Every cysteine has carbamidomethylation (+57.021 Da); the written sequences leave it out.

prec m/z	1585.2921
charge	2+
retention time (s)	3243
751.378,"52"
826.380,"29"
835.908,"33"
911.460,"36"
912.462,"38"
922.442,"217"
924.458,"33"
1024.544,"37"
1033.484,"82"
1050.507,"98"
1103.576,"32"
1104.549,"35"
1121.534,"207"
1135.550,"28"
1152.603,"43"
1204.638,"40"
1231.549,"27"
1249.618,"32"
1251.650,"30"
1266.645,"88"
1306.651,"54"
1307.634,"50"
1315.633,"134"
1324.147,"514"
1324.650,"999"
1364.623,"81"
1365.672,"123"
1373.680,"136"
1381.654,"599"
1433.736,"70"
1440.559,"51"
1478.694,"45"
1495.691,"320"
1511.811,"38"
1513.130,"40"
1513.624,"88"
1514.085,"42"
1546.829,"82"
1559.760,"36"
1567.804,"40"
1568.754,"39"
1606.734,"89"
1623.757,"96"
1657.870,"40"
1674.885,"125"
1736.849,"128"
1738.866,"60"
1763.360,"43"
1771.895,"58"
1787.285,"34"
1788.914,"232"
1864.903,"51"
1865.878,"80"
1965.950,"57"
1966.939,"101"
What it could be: {"YFIVPLQGNATTQLQNPYAQGNGWFVDK": "fairly confident, 90%"}
Modifications: none | Chemical formula: C147H213N37O42 | Theoretical neutral mass: 3168.5669 Da | Error: +0.9 ppm | Cleavages seen: 13 of 27 | Measured neutral mass: 3168.570 Da | Residues whose order the peaks leave open: Y1-I3, P5-A10, P17-Y18, G21-N22, G23-K28
What each peak is:
- y6, 751.378
- y8, 922.442
- y9-NH3, 1033.484
- y9, 1050.507
- b10, 1103.576
- y10, 1121.534
- b11, 1204.638
- y24-NH3²⁺, 1315.633
- y24²⁺, 1324.147
- y24²⁺ M+1, 1324.650
- y12-NH3, 1364.623
- y25²⁺, 1373.680
- y12, 1381.654
- b13, 1433.736
- y13, 1495.691
- b14, 1546.829
- y14-NH3, 1606.734
- y14, 1623.757
- b15-NH3, 1657.870
- b15, 1674.885
- y15, 1736.849
- b16-NH3, 1771.895
- b16, 1788.914
- y16, 1864.903
- y17, 1965.950
- y17 M+1, 1966.939

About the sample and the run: This one is from Prevotella intermedia ATCC 25611 = DSM 20706. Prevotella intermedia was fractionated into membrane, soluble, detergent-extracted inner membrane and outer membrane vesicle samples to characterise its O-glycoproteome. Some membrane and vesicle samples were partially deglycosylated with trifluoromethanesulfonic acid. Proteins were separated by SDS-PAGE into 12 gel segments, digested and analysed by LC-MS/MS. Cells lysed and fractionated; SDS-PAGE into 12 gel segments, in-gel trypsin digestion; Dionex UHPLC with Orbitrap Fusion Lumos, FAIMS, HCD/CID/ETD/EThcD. Sample details: strain: ATCC 25611. Digestion: trypsin. The peptides were measured on Orbitrap Fusion Lumos.